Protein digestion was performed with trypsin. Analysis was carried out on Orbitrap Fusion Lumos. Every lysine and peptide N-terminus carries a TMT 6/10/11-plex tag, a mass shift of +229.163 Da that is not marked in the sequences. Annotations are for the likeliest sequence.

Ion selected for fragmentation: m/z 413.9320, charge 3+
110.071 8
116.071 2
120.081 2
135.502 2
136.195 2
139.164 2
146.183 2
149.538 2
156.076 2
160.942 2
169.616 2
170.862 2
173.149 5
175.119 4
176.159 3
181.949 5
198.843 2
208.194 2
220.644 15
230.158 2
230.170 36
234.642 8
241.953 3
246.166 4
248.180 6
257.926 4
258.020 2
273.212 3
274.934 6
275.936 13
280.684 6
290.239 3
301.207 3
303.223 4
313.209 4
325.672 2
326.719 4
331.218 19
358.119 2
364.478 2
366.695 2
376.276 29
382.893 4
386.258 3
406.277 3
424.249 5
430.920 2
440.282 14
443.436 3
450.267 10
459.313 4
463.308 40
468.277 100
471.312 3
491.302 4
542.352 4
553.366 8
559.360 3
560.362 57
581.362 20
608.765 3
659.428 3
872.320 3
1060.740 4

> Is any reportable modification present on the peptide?
None to report.

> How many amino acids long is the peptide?
Peptide length = 7 residues.

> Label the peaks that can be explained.
immonium H at 110.071; tag ion at 230.170; b2++ at 234.642; y3++ at 280.684; a1 at 303.223; b1 at 331.218; y1 at 376.276; a2 at 440.282; b2-H2O at 450.267; y2 at 463.308; b2 at 468.277; y3-H2O at 542.352; a3 at 553.366; y3 at 560.362; b3 at 581.362; y4 at 659.428

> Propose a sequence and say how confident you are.
1) THLVPSK | 0.99

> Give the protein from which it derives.
ITPR interacting domain containing 2 (ITPRID2, A0A8C0TE66), residues 1687 to 1693; number of other genes with the same peptide: 3.

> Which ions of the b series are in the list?
b1, b2 and b3.